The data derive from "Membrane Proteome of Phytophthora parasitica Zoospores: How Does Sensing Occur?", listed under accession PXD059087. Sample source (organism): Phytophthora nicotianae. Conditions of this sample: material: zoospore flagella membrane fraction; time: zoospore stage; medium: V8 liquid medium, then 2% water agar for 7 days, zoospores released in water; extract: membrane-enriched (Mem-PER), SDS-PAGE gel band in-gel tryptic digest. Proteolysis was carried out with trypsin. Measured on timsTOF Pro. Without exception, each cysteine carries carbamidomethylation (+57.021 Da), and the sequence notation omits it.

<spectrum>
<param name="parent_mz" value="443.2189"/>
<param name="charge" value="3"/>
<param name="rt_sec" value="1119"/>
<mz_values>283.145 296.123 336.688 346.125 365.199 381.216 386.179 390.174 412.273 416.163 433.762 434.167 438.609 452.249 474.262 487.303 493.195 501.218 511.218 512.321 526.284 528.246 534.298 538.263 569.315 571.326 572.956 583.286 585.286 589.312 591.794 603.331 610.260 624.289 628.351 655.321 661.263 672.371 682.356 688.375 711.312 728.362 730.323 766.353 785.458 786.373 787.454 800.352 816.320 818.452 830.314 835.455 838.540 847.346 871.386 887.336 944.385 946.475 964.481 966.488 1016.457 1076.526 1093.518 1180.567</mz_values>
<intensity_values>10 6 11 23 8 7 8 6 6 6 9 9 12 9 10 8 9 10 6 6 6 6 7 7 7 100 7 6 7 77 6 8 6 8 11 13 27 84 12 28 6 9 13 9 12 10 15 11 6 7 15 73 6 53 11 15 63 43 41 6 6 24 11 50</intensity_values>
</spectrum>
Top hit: FSEEFVHAAYK (99%)
Modified residues: none | Molecular formula: C63H86N14O18 | Calculated mass: 1326.6245 Da | Precursor mass error: +7.8 ppm | Explained intensity: 36% | Bond coverage: 8 of 10 | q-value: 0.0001 | Precursor neutral mass: 1326.635 Da | Order not shown by the fragments: A9-K11
Peak identities: 346.125 is internal-SEE, 381.216 is y3, 452.249 is y4, 493.195 is b4, 538.263 is y9-H2O 2+, 589.312 is y5, 688.375 is y6, 835.455 is y7, 946.475 is y8-H2O, 964.481 is y8, 1076.526 is y9-NH3, 1093.518 is y9, 1180.567 is y10